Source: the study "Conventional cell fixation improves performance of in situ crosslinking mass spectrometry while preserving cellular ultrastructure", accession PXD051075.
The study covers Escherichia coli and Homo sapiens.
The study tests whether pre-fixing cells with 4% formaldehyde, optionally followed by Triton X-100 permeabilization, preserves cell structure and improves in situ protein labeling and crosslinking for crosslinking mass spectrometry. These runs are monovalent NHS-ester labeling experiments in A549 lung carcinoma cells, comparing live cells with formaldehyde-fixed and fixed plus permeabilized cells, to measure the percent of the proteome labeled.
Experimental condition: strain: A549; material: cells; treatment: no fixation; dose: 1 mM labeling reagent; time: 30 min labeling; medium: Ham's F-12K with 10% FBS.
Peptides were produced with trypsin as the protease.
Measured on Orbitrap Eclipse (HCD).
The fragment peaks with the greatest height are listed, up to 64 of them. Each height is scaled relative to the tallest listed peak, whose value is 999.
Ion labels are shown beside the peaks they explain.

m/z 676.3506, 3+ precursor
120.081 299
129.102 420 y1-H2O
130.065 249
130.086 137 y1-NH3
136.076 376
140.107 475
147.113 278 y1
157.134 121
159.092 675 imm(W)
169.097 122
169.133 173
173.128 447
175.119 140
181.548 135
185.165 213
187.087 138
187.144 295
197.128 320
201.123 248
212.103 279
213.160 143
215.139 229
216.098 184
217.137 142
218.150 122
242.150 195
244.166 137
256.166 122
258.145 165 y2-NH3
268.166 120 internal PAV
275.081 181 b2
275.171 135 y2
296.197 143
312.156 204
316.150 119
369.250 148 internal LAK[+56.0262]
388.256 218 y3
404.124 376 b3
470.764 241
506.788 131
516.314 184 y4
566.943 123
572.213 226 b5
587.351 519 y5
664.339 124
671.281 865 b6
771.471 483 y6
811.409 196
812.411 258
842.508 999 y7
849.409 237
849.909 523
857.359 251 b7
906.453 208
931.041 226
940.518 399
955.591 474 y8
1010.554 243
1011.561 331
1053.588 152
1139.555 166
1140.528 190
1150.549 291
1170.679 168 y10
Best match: C[+57.0215]NEPAVWSQLAK[+56.0262]AQLQK
Estimated probability: 0.90
Elemental formula: C89H143N25O27S
Bond coverage: 13 of 16
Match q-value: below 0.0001
Protein's organism: Homo sapiens